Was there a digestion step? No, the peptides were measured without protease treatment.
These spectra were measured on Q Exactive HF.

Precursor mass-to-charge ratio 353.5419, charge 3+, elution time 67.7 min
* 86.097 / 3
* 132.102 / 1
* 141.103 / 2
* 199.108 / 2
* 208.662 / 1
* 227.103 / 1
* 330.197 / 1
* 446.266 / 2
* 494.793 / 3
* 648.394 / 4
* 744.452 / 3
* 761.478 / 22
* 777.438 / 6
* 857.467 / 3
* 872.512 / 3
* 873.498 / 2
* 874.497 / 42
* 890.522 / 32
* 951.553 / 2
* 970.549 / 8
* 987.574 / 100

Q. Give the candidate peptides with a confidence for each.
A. APEFRRLGL (confidence 99%)

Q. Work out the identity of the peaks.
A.
y1 +L: 132.102
y6: 761.478
y7 +E: 890.522
y8 +P: 987.574
y6-NH3: 744.452
y7-H2O: 872.512
y7-NH3: 873.498
y8-NH3: 970.549
a2: 141.103
internal PE-CO: 199.108
internal PE: 227.103
Imm-L/I: 86.097

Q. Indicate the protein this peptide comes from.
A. N-alpha-acetyltransferase 20 (NAA20, P61599), residues 80 to 88.

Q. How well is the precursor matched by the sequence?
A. Referenced to the computed m/z of 353.5417, the error is +0.6 ppm.

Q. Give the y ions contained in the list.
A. y1, y6, y7 and y8.